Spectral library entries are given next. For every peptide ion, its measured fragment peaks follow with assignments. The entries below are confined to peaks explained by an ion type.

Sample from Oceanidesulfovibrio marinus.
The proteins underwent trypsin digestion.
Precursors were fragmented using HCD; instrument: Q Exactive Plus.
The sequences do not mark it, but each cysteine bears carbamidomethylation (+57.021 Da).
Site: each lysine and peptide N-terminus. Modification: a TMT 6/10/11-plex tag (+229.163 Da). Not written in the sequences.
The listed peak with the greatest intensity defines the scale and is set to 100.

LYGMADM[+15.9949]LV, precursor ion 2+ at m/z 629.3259
104.053 13 immonium M
118.086 4 y1
136.075 3 immonium Y
187.071 18 AD internal
230.170 10 intact tag
231.170 28 y2
233.132 9 M[+15.9949]L-CO internal
261.126 4 M[+15.9949]L internal
263.069 41 DM[+15.9949] internal
315.259 4 a1
318.111 3 MAD internal
334.106 26 ADM[+15.9949] internal
343.254 15 b1
375.131 4 GMAD internal
376.153 2 DM[+15.9949]L internal
378.206 2 y3
465.148 2 MADM[+15.9949] internal
478.323 1 a2
506.317 13 b2
563.339 32 b3
597.325 10 parent-CH4SO++
666.385 8 a4
694.379 62 b4
737.422 4 a5
765.416 25 b5
862.431 1 b6-H2O
880.443 100 b6
963.482 14 b7-CH4SO
1027.479 30 b7
1140.567 1 b8
How sure: 99%

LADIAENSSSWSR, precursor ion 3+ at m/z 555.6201
102.055 26 immonium E
159.091 9 immonium W
175.119 15 y1
230.170 19 intact tag
245.124 4 y2-NH3
262.150 13 y2
300.155 5 ADI internal
343.254 7 b1
414.290 13 b2
448.230 11 y3
529.318 100 b3
535.262 22 y4
614.406 5 a4
622.294 29 y5
642.402 71 b4
709.326 21 y6
713.438 45 b5
805.357 5 y7-H2O
806.346 7 y7-NH3
823.369 26 y7
842.481 18 b6
934.400 5 y8-H2O
935.386 10 y8-NH3
952.411 11 y8
1006.419 3 y9-NH3
How sure: 99%

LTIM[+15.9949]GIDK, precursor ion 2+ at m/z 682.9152
104.053 1 immonium M
230.170 20 intact tag
315.258 4 a1
343.253 9 b1
376.275 22 y1
444.301 4 b2
491.301 3 y2
529.391 5 a3
557.386 3 b3
640.421 1 b4-CH4SO
650.915 100 parent-CH4SO++
661.408 3 y4
673.913 2 parent-H2O++
704.421 1 b4
744.448 3 y5-CH4SO
808.443 2 y5
857.527 2 y6-CH4SO
925.556 3 b7-CH4SO
958.580 3 y7-CH4SO
989.557 2 b7
1022.569 1 y7
How sure: 99%

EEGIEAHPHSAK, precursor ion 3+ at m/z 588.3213
110.071 83 immonium H
207.123 15 HP-CO internal
209.103 8 AH internal
230.170 38 intact tag
235.118 63 HP internal
327.199 14 y4-H2O++
331.216 41 a1
336.204 34 y4++
375.725 41 y5-H2O++
376.274 30 y1
384.731 100 y5++
447.312 17 y2
453.259 6 y6++
488.253 7 b2
488.780 9 y7++
498.251 18 b7++
516.334 6 y3-H2O
534.343 63 y3
546.776 6 b8++
582.316 8 parent-H2O+++
582.638 9 parent-NH3+++
658.361 11 b4
671.403 19 y4
768.455 49 y5
787.398 53 b5
858.439 63 b6
967.505 18 a7
995.498 36 b7
How sure: 99%

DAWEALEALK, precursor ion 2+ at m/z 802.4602
102.055 3 immonium E
159.092 9 immonium W
185.128 5 AL internal
215.138 3 LE-CO internal
230.170 90 intact tag
243.134 4 LE internal
345.197 54 b1
376.275 100 y1
388.238 13 a2
416.234 42 b2
489.359 34 y2
560.397 44 y3
574.320 11 a3
602.314 40 b3
689.438 30 y4
703.364 8 a4
731.354 49 b4
793.451 26 parent-H2O++
873.561 29 y6
915.476 20 b6
1002.603 20 y7
1044.520 28 b7
1115.558 22 b8
1188.682 14 y8
1228.640 8 b9
1229.639 9 b9 iso1
1259.723 13 y9
How sure: 99%